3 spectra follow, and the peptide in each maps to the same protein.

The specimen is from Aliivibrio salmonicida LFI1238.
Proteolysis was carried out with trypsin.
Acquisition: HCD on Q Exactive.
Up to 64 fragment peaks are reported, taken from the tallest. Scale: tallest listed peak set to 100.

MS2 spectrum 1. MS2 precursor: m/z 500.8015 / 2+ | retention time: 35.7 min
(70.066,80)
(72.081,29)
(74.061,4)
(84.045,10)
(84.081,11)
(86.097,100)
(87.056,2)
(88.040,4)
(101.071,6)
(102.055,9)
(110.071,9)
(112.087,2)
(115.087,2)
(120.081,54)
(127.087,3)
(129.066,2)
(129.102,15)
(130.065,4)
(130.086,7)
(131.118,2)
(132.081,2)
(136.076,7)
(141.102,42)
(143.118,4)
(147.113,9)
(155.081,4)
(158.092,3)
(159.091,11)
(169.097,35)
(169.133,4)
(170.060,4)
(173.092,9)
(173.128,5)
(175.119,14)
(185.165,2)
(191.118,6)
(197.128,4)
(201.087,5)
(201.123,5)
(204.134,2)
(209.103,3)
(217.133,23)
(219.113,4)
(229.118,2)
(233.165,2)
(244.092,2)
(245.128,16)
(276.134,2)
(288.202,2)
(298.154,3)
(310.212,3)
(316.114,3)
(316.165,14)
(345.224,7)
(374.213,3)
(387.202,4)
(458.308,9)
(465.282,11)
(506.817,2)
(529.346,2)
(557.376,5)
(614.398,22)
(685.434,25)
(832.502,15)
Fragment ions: 175.119 [y1], 288.202 [y2], 345.224 [y3], 458.308 [y4], 557.376 [y5], 614.398 [y6], 685.434 [y7], 832.502 [y8], 465.282 [y9++], 169.097 [b2], 316.165 [b3], 387.202 [b4], 158.092 [y1-NH3], 298.154 [b3-H2O], 141.102 [a2], 101.071 [int(AG-CO)], 129.066 [int(AG)], 191.118 [int(FA-CO)], 217.133 [int(PF-CO)], 219.113 [int(FA)], 245.128 [int(PF)], 276.134 [int(FAG)], 70.066 [immonium P], 72.081 [immonium V], 86.097 [immonium L/I], 112.087 [immonium R-NH3], 120.081 [immonium F]
Putative peptide: APFAGVIGIR 0.99

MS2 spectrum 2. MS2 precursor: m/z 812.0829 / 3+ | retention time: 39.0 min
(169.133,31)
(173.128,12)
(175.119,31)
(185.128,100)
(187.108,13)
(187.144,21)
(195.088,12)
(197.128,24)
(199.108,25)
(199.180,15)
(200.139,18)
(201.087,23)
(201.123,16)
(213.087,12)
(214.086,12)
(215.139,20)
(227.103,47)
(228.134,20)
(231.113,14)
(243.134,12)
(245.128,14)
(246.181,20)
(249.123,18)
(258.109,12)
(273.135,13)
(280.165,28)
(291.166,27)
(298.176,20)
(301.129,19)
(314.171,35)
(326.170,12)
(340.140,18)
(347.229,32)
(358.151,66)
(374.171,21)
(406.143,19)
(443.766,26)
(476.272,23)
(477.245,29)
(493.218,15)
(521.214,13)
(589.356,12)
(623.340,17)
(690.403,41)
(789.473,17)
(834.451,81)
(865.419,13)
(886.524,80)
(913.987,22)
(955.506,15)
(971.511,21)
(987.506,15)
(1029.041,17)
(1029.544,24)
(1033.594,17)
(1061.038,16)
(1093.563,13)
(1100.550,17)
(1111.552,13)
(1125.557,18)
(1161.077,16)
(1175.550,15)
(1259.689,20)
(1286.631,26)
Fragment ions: 246.181 [y2], 347.229 [y3], 476.272 [y4], 589.356 [y5], 690.403 [y6], 789.473 [y7], 886.524 [y8], 443.766 [y8++], 1033.594 [y9], 1259.689 [y11], 913.987 [y16++], 987.506 [y17++], 1061.038 [y18++], 1125.557 [y19++], 1161.077 [y20++], 185.128 [b2], 314.171 [b3], 1175.550 [b10], 955.506 [y17-CH4SO++], 1029.041 [y18-CH4SO++], 1093.563 [y19-CH4SO++], 1111.552 [b10-CH4SO], 280.165 [int(PVT-H2O)], 298.176 [int(PVT)], 374.171 [int(PEF)], 1029.544 [y18-CH4SO++ M+1]
Putative peptide: IAEFM[Oxidation]ANRPEPEFPVTIETVK 0.99
Probable second peptide in the scan: YGHYSVAGESVWEHPFLWGSK (3+), giving 291.166 [y3], 358.151 [b3], 477.245 [y4], 521.214 [b4], 834.451 [y7], 971.511 [y8], 1100.550 [y9], 1286.631 [y10]

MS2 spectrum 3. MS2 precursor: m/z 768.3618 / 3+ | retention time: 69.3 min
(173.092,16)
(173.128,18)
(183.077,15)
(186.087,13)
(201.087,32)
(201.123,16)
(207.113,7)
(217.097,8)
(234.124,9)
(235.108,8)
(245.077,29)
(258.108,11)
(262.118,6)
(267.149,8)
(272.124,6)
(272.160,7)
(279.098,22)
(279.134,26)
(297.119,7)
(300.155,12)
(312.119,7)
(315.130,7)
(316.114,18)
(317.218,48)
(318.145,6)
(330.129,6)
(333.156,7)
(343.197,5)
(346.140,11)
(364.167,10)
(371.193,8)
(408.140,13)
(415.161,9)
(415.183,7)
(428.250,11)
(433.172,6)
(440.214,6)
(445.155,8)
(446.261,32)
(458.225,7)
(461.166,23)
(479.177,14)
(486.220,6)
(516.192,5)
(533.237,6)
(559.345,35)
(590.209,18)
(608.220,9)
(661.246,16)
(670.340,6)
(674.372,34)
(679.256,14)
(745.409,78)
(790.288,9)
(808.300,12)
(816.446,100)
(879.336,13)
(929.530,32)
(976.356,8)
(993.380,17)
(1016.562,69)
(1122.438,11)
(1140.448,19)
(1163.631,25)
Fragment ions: 317.218 [y3], 446.261 [y4], 559.345 [y5], 674.372 [y6], 745.409 [y7], 816.446 [y8], 929.530 [y9], 1016.562 [y10], 1163.631 [y11], 201.087 [b2], 479.177 [b4], 608.220 [b5], 679.256 [b6], 808.300 [b7], 879.336 [b8], 993.380 [b9], 1140.448 [b10], 428.250 [y4-H2O], 183.077 [b2-H2O], 346.140 [b3-H2O], 461.166 [b4-H2O], 590.209 [b5-H2O], 661.246 [b6-H2O], 790.288 [b7-H2O], 976.356 [b9-NH3], 1122.438 [b10-H2O], 173.092 [a2], 173.128 [int(SL-CO)], 186.087 [int(AN)], 201.123 [int(SL)], 207.113 [int(AY-CO)], 234.124 [int(NF-CO)], 235.108 [int(AY)], 245.077 [int(DE)], 258.108 [int(AAD)], 262.118 [int(NF)], 272.124 [int(AEA)], 272.160 [int(SLA)], 279.098 [int(YD)], 297.119 [int(EAN-H2O)], 300.155 [int(ADI)], 312.119 [int(EAE-H2O)], 315.130 [int(EAN)], 316.114 [int(DEA)], 330.129 [int(EAE)], 333.156 [int(ANF)], 343.197 [int(SLAA)], 371.193 [int(LAAD)], 408.140 [int(YDE)], 415.183 [int(DIEG)], 445.155 [int(DEAE)]
Putative peptide: EAYDEAEANFFSLAADIEGLK 0.99

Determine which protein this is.
Multidrug transporter, HlyD family (VSAL_I0090, B6EP36).

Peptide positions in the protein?
IAEFMANRPEPEFPVTIETVK (30-50), EAYDEAEANFFSLAADIEGLK (138-158), APFAGVIGIR (168-177).

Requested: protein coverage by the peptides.
The covered part amounts to 52 of 368 residues (14%).